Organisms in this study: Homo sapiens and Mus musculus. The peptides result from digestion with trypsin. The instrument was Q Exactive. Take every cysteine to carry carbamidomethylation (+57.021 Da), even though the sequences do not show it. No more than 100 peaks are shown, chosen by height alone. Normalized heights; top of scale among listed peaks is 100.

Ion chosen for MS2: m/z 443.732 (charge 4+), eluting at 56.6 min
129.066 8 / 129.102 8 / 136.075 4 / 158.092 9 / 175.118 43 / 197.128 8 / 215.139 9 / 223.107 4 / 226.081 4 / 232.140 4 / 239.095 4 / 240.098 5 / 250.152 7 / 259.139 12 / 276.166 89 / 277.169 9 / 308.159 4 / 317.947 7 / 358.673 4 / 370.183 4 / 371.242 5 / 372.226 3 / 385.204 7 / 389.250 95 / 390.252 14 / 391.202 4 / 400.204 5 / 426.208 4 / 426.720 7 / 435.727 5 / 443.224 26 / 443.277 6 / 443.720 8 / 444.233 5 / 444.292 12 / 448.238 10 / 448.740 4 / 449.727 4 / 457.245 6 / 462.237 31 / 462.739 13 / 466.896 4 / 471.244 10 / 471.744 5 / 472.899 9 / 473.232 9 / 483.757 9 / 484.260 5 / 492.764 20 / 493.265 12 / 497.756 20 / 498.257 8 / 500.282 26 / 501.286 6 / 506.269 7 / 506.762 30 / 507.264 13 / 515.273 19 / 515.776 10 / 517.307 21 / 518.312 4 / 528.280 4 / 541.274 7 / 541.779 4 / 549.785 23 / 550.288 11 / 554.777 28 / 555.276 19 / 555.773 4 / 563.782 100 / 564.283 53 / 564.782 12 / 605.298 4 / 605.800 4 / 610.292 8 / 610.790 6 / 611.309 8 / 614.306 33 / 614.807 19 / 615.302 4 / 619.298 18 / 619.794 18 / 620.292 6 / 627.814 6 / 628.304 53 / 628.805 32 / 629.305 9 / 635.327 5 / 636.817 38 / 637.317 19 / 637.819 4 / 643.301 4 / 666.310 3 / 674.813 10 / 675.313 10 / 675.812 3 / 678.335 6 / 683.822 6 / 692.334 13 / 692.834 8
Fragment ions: 175.118 = y1 | 276.166 = y2 | 389.250 = y3 | 517.307 = y4 | 643.301 = b5 | 400.204 = b6(2+) | 435.727 = b7(2+) | 471.244 = b8(2+) | 506.762 = b9(2+) | 563.782 = b10(2+) | 628.304 = b11(2+) | 692.334 = b12(2+) | 158.092 = y1-NH3 | 259.139 = y2-NH3 | 371.242 = y3-H2O | 372.226 = y3-NH3 | 500.282 = y4-NH3 | 250.152 = y4-H2O(2+) | 391.202 = b6-H2O(2+) | 426.720 = b7-H2O(2+) | 462.237 = b8-H2O(2+) | 497.756 = b9-H2O(2+) | 554.777 = b10-H2O(2+) | 619.298 = b11-H2O(2+) | 619.794 = b11-NH3(2+) | 683.822 = b12-NH3(2+) | 215.139 = a2 | 277.169 = y2 iso1 | 390.252 = y3 iso1 | 462.739 = b8-H2O(2+) iso1 | 471.744 = b8(2+) iso1 | 498.257 = b9-H2O(2+) iso1 | 501.286 = y4-NH3 iso1 | 507.264 = b9(2+) iso1 | 518.312 = y4 iso1 | 555.276 = b10-H2O(2+) iso1 | 555.773 = b10-H2O(2+) iso2 | 564.283 = b10(2+) iso1 | 564.782 = b10(2+) iso2 | 620.292 = b11-NH3(2+) iso1 | 628.805 = b11(2+) iso1 | 629.305 = b11(2+) iso2 | 692.834 = b12(2+) iso1
Hits:
  ELDRERAAANEQLTR (confidence 0.70)
  DLERERAAANEQLTR (confidence 0.25)